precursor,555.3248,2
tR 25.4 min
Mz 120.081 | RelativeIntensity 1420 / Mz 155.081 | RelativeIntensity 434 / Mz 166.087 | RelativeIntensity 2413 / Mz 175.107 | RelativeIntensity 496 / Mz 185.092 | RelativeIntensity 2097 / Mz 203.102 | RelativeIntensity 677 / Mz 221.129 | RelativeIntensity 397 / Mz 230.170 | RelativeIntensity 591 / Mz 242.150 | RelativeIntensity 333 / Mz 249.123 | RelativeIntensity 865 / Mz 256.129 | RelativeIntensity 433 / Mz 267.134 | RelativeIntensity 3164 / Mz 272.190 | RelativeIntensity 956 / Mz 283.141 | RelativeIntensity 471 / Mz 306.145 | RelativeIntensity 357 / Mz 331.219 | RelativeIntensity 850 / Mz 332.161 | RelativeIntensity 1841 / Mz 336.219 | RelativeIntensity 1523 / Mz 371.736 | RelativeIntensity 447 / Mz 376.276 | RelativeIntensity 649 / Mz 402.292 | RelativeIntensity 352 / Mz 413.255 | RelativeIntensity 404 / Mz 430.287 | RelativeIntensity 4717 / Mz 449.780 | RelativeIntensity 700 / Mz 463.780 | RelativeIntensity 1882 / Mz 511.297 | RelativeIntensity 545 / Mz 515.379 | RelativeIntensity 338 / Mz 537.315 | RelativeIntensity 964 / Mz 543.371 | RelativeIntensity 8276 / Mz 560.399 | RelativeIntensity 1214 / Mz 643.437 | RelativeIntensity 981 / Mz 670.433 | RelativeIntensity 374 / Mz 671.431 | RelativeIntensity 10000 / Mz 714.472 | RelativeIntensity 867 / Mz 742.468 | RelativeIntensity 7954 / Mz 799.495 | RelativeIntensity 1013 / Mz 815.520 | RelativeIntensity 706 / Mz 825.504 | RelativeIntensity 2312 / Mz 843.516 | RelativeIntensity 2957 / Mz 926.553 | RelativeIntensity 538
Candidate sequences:
1. (tmt)-TVLQATTF, probability 99%
Modified residues: a TMT 6/10/11-plex tag on the N-terminus
Calculated monoisotopic mass: 1108.6331 Da
Precursor mass error: +1.7 ppm
Matched intensity: 78%
Bonds covered: 7 of 7
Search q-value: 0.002
From protein: Uncharacterized protein (CHLRE_14g616700v5, A0A2K3CXM6)
Location: 196-203
Taxon: Chlamydomonas reinhardtii
Measured neutral mass: 1108.635 Da
Stretches of unproven order: none
Fragment assignments: 120.081: Imm-F, 166.087: y1, 175.107: internal-TT-CO, 185.092: internal-TT-H2O, 203.102: internal-TT, 230.170: whole tag, 242.150: internal-LQ, 249.123: y2-H2O, 267.134: y2, 331.219: b1, 402.292: a2, 430.287: b2, 515.379: a3, 543.371: b3, 643.437: a4, 671.431: b4, 714.472: a5, 742.468: b5, 815.520: a6, 825.504: b6-H2O, 843.516: b6, 926.553: b7-H2O

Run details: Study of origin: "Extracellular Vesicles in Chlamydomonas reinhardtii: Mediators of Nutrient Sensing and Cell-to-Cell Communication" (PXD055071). The origin of the sample is Chlamydomonas reinhardtii. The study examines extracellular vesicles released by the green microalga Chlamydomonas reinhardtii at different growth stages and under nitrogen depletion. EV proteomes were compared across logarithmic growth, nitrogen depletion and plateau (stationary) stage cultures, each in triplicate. Sample conditions: material: extracellular vesicles from culture medium. Proteins were proteolysed with trypsin. Recorded with HCD fragmentation (instrument: Orbitrap Fusion).